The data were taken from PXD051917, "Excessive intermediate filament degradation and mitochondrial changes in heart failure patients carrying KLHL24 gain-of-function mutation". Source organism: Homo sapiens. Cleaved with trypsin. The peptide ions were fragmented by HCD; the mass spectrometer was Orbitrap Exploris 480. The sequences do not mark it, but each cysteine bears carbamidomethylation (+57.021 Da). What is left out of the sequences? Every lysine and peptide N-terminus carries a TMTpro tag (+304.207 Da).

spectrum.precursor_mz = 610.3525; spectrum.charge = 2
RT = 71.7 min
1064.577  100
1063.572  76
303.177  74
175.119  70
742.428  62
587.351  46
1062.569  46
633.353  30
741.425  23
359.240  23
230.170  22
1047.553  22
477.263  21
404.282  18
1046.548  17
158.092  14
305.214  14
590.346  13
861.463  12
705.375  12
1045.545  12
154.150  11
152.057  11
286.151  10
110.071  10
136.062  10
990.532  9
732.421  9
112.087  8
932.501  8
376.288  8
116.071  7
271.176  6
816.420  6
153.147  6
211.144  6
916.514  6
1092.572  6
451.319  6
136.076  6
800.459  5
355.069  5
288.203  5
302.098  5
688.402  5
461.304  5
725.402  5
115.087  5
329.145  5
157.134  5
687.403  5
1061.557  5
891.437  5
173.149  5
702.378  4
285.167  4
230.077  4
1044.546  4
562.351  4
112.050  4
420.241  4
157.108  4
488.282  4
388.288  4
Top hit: VNDVEAIR (99%)
Mods: only the fixed ones; Elemental formula: C46[13C]7H91N13[15N]2O17; Precursor error: +0.9 ppm; Bonds covered: 7 of 7; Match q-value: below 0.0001; Protein match: Uncharacterized aarF domain-containing protein kinase 5 (ADCK5, Q3MIX3)
Annotation: immonium R-NH3 = 112.087; y1-H2O = 157.108; y1-NH3 = 158.092; y1 = 175.119; y2-NH3 = 271.176; y2 = 288.203; intact tag = 305.214; NDV internal = 329.145; y3 = 359.240; a1 = 376.288; b1 = 404.282; y4 = 488.282; y5 = 587.351; b3 = 633.353; y6 = 702.378; b4 = 732.421; y7 = 816.420; b5 = 861.463; b6 = 932.501